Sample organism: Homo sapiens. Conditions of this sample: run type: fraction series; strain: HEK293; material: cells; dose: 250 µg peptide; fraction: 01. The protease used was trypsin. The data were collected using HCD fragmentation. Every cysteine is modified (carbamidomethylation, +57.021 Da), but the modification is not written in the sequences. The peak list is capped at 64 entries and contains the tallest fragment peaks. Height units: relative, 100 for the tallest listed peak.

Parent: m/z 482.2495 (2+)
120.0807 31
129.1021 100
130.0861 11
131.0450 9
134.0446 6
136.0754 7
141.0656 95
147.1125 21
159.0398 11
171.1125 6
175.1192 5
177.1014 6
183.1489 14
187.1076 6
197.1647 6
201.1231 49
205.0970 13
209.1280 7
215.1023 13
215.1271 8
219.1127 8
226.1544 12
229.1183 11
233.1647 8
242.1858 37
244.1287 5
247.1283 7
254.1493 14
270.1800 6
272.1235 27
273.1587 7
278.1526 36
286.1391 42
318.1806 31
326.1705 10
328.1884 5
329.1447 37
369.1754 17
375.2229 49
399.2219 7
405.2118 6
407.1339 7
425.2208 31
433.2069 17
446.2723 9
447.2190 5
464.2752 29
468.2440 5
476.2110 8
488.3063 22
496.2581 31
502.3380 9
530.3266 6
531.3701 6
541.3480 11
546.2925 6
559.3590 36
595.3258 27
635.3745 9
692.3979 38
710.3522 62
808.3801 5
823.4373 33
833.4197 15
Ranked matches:
  (+43.01)-PLDVAFMK (0.99)
Modifications: carbamylation on the N-terminus; Formula: C44H70N10O12S; Calculated mass: 962.4895 Da; Precursor mass error: -5.3 ppm; Cleavages seen: 7 of 7; Protein's organism: Homo sapiens; Measured neutral mass: 962.484 Da; Order not fixed by the main ion series: none
Marked peaks:
- 147.1125: y1
- 278.1526: y2
- 425.2208: y3
- 496.2581: y4
- 595.3258: y5
- 710.3522: y6
- 823.4373: y7
- 141.0656: b1
- 254.1493: b2
- 369.1754: b3
- 468.2440: b4
- 129.1021: y1-H2O
- 130.0861: y1-NH3
- 226.1544: a2
- 286.1391: internal-DVA
- 318.1806: internal-VAF
- 328.1884: internal-LDV
- 399.2219: internal-LDVA
- 433.2069: internal-DVAF
- 120.0807: immonium F